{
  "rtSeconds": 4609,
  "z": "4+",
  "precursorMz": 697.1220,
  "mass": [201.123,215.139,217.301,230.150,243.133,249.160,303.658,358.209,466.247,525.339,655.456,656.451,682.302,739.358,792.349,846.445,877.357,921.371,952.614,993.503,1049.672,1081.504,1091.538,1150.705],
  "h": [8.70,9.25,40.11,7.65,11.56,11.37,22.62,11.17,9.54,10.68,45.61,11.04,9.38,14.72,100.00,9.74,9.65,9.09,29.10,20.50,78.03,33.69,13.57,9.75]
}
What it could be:
#1 ATFKDDNPVGQGYLETPPSIPLVAKK (confidence 60%)
Precursor neutral mass: 2784.459 Da
What each peak is: b7 (792.35); y10 (1049.67); y6 (655.46); y9 (952.61); int LE (243.13); y10 2+ (525.34); y11 (1150.71); int LE-CO (215.14); int SI (201.12)

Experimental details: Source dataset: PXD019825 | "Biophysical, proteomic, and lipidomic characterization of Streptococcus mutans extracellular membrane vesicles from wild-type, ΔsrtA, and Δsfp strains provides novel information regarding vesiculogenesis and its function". Biological source: Streptococcus mutans serotype C. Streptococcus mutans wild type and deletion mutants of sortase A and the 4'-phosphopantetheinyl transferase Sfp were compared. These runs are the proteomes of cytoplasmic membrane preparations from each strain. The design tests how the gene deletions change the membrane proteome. Conditions of this sample: material: cytoplasmic membrane; medium: Terleckyj defined medium; genotype: wild type. Enzyme used for proteolysis: trypsin. Note that the instrument was Q Exactive HF.